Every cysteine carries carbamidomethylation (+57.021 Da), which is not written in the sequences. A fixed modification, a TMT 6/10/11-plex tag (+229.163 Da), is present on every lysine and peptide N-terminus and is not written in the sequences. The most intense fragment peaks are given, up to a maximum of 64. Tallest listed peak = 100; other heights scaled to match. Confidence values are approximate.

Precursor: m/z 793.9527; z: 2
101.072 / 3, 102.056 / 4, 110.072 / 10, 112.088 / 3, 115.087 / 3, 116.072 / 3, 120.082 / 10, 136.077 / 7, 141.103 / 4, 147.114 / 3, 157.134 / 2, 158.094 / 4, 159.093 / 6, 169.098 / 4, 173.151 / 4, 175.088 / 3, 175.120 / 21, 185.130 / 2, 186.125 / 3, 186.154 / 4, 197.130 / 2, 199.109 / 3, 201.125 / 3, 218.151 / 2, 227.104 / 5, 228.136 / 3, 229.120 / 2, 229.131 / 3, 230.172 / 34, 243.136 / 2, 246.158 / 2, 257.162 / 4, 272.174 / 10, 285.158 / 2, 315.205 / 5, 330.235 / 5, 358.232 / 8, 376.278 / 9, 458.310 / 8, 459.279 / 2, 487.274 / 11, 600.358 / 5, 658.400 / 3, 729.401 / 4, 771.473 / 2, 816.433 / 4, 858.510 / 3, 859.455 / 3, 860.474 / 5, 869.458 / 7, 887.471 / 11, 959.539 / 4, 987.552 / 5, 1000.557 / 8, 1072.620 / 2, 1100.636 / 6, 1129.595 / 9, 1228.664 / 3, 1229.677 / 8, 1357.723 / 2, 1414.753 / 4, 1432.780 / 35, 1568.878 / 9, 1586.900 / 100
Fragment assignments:
175.120 y1
246.158 y2
458.310 y4
771.473 y7
858.510 y8
987.552 y9
1100.636 y10
1229.677 y11
358.232 b1
487.274 b2
600.358 b3
729.401 b4
816.433 b5
887.471 b6
1000.557 b7
1129.595 b8
1228.664 b9
158.094 y1-NH3
229.131 y2-NH3
869.458 b6-H2O
330.235 a1
459.279 a2
1586.900 p
101.072 imm(Q)
102.056 imm(E)
112.088 imm(R-NH3)
230.172 cleaved tag
Candidate: QEIESAIEVLAR
Confidence: 0.99
PTMs: only the fixed ones
Molecular formula: C66[13C]4H120N17[15N]O23
Error: +1.9 ppm
Intensity explained: 60%
Backbone bonds with an ion: 11 of 11
Protein: ATP-dependent Clp protease ATP-binding subunit (clpC2, Q0K1F3)
Peptide ends: one end was not made by the enzyme
Stretches of unproven order: none

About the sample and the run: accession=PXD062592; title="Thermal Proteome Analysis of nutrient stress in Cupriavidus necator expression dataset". Sample origin: Cupriavidus necator H16. Conditions of this sample: strain: H16; material: cells. The peptides result from digestion with trypsin. Instrument = Q Exactive. These are deconvoluted peaks, so an ion of higher charge, the precursor included, can appear at its 1+ m/z.